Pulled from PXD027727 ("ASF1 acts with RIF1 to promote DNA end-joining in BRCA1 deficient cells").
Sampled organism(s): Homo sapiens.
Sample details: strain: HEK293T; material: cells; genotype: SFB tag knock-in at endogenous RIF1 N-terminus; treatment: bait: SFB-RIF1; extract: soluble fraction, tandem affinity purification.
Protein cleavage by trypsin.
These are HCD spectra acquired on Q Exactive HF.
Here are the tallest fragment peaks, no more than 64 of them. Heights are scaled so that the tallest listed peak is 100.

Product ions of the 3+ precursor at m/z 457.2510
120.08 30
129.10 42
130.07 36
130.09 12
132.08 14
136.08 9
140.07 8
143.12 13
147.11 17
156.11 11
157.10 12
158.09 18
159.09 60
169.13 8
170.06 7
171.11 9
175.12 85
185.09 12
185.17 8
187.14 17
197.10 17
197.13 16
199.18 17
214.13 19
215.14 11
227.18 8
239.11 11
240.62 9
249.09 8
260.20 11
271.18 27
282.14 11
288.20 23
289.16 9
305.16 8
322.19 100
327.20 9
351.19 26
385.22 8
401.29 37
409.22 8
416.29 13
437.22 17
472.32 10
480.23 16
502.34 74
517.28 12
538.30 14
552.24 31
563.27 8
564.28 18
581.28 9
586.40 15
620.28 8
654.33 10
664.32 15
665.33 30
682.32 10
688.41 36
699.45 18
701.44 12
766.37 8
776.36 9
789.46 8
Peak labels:
175.12  y(1)
288.20  y(2)
401.29  y(3)
502.34  y(4)
688.41  y(5)
789.46  y(6)
214.13  b(2)
351.19  b(3)
480.23  b(4)
240.62  b(4) 2+
581.28  b(5)
682.32  b(6)
158.09  y(1)-NH3
271.18  y(2)-NH3
197.10  b(2)-NH3
563.27  b(5)-H2O
282.14  b(5)-H2O 2+
664.32  b(6)-H2O
654.33  a(6)
187.14  TI-CO internal
197.13  TI-H2O internal
199.18  IL-CO internal
215.14  TI internal
227.18  IL internal
159.09  immonium W
Likeliest peptide: GRHETTWTILR
Assignment confidence: firm
Mods: none
Formula: C60H96N20O17
Theoretical neutral mass: 1368.7262 Da
Protein match: Mitochondrial Rho GTPase 2 (RHOT2, Q8IXI1)
Residues: 262-272
Measured neutral mass: 1368.731 Da
Stretches of unproven order: G1-R2